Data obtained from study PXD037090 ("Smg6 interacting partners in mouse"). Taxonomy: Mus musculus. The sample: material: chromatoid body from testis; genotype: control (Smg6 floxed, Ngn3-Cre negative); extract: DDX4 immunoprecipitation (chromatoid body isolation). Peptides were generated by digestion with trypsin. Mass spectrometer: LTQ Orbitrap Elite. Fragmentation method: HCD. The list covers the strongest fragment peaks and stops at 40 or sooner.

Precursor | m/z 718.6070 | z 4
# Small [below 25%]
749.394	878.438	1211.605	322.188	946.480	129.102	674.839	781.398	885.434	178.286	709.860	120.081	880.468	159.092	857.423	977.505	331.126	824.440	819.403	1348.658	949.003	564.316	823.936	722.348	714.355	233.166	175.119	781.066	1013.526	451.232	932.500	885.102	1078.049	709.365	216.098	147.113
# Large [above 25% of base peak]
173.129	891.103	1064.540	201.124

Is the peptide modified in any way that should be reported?
None.

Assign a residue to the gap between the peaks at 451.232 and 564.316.
Gap of 113.084 observed, consistent with residue mass 113.084 for leucine or isoleucine (L/I).

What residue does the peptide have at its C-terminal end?
Arginine (R).

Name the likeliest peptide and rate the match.
SLTNDWEEHLAVKHFSVEGQLEFR [confident]

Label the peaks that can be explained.
* 173.13 = a2
* 891.10 = y22(3+)
* 1064.54 = y9
* 201.12 = b2
* 749.39 = y6
* 878.44 = y7
* 1211.61 = y10
* 322.19 = y2
* 674.84 = y11(2+)
* 781.40 = y19(3+) 13C
* 120.08 = imm F
* 880.47 = y15(2+)
* 159.09 = imm W
* 857.42 = y21(3+)
* 977.51 = y8
* 331.13 = internal TND
* 824.44 = y14(2+) 13C
* 819.40 = y20(3+)
* 1348.66 = y11
* 949.00 = y16(2+)
* 564.32 = y4
* 823.94 = y14(2+)
* 714.36 = prec-17(4+)
* 175.12 = y1
* 781.07 = y19(3+)
* 1013.53 = y17(2+)
* 451.23 = y3
* 1078.05 = y18(2+)
* 216.10 = internal TN

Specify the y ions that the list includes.
y1, y2, y3, y4, y6, y7, y8, y9, y10, y11, y14, y15, y16, y17, y18, y19, y20, y21 and y22.

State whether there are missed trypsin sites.
1 altogether: after K13.